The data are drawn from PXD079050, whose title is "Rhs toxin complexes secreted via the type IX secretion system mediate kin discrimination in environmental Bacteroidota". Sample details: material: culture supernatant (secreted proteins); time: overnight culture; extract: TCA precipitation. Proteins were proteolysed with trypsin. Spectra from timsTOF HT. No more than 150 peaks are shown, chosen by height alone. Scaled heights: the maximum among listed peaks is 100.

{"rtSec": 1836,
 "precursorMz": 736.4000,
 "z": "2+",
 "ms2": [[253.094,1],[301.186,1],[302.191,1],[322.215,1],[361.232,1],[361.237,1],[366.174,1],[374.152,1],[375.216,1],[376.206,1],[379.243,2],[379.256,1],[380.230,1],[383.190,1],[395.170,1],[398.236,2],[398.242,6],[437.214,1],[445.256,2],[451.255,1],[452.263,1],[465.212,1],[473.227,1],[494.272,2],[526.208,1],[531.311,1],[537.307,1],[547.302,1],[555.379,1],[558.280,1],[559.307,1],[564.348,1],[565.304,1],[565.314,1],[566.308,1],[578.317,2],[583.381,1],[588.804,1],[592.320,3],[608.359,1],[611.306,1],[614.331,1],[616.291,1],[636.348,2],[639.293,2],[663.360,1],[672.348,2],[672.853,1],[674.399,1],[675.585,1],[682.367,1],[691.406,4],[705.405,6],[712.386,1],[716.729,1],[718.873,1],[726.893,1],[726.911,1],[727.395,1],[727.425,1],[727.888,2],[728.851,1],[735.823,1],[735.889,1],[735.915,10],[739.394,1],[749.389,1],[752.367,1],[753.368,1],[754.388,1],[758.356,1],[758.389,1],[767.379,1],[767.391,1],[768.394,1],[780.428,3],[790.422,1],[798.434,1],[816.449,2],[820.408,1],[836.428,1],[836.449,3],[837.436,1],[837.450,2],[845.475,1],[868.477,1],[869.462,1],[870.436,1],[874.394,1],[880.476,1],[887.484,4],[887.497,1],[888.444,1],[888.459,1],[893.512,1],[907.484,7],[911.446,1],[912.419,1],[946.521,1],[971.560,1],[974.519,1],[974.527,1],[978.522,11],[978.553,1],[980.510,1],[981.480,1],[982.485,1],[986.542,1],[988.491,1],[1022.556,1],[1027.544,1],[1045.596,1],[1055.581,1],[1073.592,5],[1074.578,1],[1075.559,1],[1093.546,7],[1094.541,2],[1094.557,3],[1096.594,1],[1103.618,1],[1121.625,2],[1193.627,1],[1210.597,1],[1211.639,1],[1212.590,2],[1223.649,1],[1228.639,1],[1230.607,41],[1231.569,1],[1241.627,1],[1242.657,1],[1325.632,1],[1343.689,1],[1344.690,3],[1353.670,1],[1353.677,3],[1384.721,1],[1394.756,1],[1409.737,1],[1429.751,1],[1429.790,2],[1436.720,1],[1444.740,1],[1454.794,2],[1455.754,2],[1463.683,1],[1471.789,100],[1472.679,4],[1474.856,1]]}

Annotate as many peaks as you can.
445.256	y4
592.320	y5 +F
705.405	y6 +L
836.449	y7 +M
907.484	y8 +A
978.522	y9 +A
1093.546	y10 +D
1230.607	y11 +H
1343.689	y12 +I
672.348	y12^2
379.243	b3 +KIH
494.272	b4 +D
565.314	b5 +A
636.348	b6 +A
767.391	b7 +M
880.476	b8 +L
1027.544	b9 +F
1212.590	y11-18
361.237	b3-18
547.302	b5-18
749.389	b7-18
739.394	a7
727.395	prec-18^2
727.888	prec-17^2
1471.789	prec
395.170	internal-HDAA
437.214	internal-IHDA
672.853	y12^2+i
768.394	b7+i
837.450	y7+i
1094.541	y10+i
1094.557	y10+i

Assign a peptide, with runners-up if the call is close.
KIHDAAMLFAQAR - high, 99%

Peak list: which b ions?
b3, b4, b5, b6, b7, b8 and b9.

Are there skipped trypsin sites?
Cleavage did not occur after K1; the total is 1.

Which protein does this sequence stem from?
Pyridoxal phosphate-dependent aminotransferase (D1631_15985, A0A3M7TJX6), residues 255 to 267 (shared; other genes: 1).